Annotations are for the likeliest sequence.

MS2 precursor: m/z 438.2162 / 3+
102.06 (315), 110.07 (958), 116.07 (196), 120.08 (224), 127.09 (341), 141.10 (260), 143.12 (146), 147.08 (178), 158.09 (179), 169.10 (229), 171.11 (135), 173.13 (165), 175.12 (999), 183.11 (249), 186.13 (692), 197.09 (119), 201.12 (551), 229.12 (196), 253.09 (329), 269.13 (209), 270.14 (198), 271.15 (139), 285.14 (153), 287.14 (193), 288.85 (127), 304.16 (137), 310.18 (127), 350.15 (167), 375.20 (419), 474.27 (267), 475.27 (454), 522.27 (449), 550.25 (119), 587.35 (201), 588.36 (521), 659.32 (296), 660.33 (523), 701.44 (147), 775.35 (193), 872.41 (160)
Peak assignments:
ion	m/z
y1	175.12
y2	304.16
y3	375.20
y4	522.27
y5	659.32
y9^2	550.25
y1-17	158.09
y2-17	287.14
b2-17	197.09
a2	186.13
int. DH	253.09
int. PDH	350.15
H immonium	110.07
F immonium	120.08
Rank 1: NVEVPDHFAER
Confidence: 99%
PTMs: none; Molecular formula: C57H85N17O19; Theoretical neutral mass: 1311.6208 Da; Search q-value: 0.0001; From protein: Ribosome hibernation promoting factor (hpf, Q8NSB7); Protein positions: 22-32; Taxon: Corynebacterium glutamicum; Order not fixed by the main ion series: N1-V2, E3-D6

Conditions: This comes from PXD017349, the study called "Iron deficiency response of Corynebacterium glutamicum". Species of origin: Corynebacterium glutamicum ATCC 13032. Proteins were proteolysed with trypsin. The instrument was TripleTOF 6600.